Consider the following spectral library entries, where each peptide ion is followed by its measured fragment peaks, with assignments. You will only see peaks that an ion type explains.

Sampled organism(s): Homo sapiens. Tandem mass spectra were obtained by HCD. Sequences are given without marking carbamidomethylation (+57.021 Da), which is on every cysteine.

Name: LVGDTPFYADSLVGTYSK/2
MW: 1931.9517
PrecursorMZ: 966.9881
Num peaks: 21
136.076 8 immonium Y
147.113 7 y1
185.165 59 a2
213.160 37 b2
234.145 14 y2
272.123 7 internal VGD
274.103 29 internal GDT
385.210 11 b4
397.205 13 y3
486.256 18 b5
555.279 49 y5
594.256 13 internal PFYAD
654.339 16 y6
724.362 14 y13^2
854.464 17 y8
958.486 16 precursor-NH3^2
1040.528 39 y10
1203.595 39 y11
1350.664 11 y12
1351.660 11 y12 M+1
1447.713 100 y13
Probability correct: 99%

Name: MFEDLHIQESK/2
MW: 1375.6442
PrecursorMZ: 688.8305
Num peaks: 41
102.055 2 immonium E
104.053 34 immonium M
110.071 17 immonium H
120.081 28 immonium F
129.102 23 y1-H2O
130.086 14 y1-NH3
147.113 18 y1
216.135 8 y2-H2O
234.145 40 y2
251.121 100 a2
251.148 5 internal LH
277.119 6 internal FE
279.116 30 b2
345.177 8 y3-H2O
363.187 7 y3
366.176 2 internal DLH
371.197 2 y6^2
392.143 10 internal FED
408.157 5 b3
427.739 3 y7^2
473.235 6 y4-H2O
474.222 8 y4-NH3
485.253 3 y8^2
491.244 22 y4
495.219 7 internal EDLH
523.187 14 b4
540.768 8 y9-H2O^2
541.262 2 y9-NH3^2
549.775 10 y9^2
604.328 19 y5
623.311 21 y10^2
679.829 6 precursor-H2O^2
741.388 30 y6
773.327 17 b6
854.471 14 y7
886.413 8 b7
969.500 21 y8
1080.528 9 y9-H2O
1098.545 35 y9
1143.511 6 b9
1245.616 11 y10
Probability correct: 99%

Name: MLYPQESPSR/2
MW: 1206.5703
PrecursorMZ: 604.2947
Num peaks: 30
136.076 24 immonium Y
175.120 3 y1
198.124 2 internal PQ-CO
217.138 63 a2
226.120 12 internal PQ
233.129 4 internal YP-CO
245.133 34 b2
261.125 4 internal YP
262.153 1 y2
342.180 4 y3-NH3
343.168 3 y6-H2O^2
355.163 4 internal PQE
359.204 8 y3
392.187 7 y7-NH3^2
400.700 35 y7^2
408.197 7 b3
429.211 1 y4-NH3
442.193 3 internal PQES
446.238 25 y4
482.233 7 y8^2
557.270 4 y5-H2O
575.281 24 y5
685.327 2 y6-H2O
686.315 7 y6-NH3
703.340 20 y6
782.384 3 y7-H2O
783.373 3 y7-NH3
800.393 100 y7
963.456 19 y8
1076.537 2 y9
Probability correct: 99%

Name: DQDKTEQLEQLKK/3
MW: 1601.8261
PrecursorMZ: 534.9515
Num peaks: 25
129.103 100 y1-H2O
130.087 23 y1-NH3
147.113 34 y1
227.065 9 b2-NH3
244.094 32 b2
275.210 20 y2
314.195 12 y5-H2O^2
371.195 20 internal EQL
379.742 10 y6^2
435.263 13 y7-NH3^2
516.356 21 y4
529.282 24 precursor-NH3^3
550.312 8 y9-NH3^2
622.873 9 y10^2
627.388 9 y5-H2O
645.398 49 y5
671.368 12 y11-H2O^2
671.872 24 y11-NH3^2
680.380 99 y11^2
717.310 27 b6
758.478 37 y6
845.371 21 b7
869.512 8 y7-NH3
886.539 8 y7
1116.618 8 y9
Probability correct: 99%